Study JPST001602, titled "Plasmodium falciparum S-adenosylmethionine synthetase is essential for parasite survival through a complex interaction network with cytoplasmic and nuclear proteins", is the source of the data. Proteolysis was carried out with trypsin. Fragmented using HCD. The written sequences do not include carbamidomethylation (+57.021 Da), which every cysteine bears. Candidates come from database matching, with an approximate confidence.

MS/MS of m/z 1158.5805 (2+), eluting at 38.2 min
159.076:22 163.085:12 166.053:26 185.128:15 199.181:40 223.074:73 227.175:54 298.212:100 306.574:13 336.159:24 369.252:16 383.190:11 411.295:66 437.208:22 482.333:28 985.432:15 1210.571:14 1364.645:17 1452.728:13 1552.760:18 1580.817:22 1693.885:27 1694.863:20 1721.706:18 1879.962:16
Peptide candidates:
1) LIALLANGEFHSGEQLGETLGM[Oxidation] | 90%
PTMs: oxidation on M22; Chemical formula: C101H162N26O34S; Monoisotopic mass: 2315.1467 Da; Precursor error: -0.1 ppm; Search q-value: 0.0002; Cleavage: one end was not made by the enzyme; Order not fixed by the main ion series: L5-E14, G17-E18
Peak labels:
  159.076 y2-CH4SO
  166.053 y1
  185.128 IA internal
  199.181 a2
  223.074 y2
  227.175 b2
  298.212 b3
  336.159 y3
  369.252 ALLA internal
  411.295 b4
  437.208 y4
  1210.571 y12-CH4SO
  1452.728 b14
  1580.817 b15
  1693.885 b16
  1879.962 b18